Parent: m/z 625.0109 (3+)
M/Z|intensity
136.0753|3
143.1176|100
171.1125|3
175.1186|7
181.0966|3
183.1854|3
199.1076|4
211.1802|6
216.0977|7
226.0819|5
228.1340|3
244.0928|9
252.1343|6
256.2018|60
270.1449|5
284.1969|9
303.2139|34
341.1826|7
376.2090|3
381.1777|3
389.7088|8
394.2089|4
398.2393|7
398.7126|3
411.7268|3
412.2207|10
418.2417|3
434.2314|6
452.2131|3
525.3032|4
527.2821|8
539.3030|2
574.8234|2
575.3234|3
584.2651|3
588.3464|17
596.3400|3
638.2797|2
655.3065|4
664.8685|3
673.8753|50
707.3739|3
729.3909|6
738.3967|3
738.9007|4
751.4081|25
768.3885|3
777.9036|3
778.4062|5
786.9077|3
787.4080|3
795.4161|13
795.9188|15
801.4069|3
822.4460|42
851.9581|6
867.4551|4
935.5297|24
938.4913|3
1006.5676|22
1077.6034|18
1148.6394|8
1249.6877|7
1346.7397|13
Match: VQKM(+15.99)HRAATVIQATFR, 0.90
Modifications: oxidation on M4
Molecular formula: C81H137N27O22S
Precursor error: -2.3 ppm
Share of listed intensity explained: 17%
Cleavages seen: 6 of 15
Species: Mus musculus
What each peak is:
- y1, 175.1186
- y8, 935.5297
- y9, 1006.5676
- y10, 1077.6034
- y10²⁺, 539.3030
- b2, 228.1340
- b4²⁺, 252.1343
- b6²⁺, 398.7126
- b7, 867.4551
- b7²⁺, 434.2314
- b8, 938.4913
- b6-H2O, 778.4062
- b6-H2O²⁺, 389.7088

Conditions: This one is from Mus musculus. Sample details: material: keratinocytes; genotype: Cre-inducible TurboID-MAP3K1 transgenic. The proteins had been digested by trypsin. Fragment spectra were generated by HCD and measured on Orbitrap Eclipse.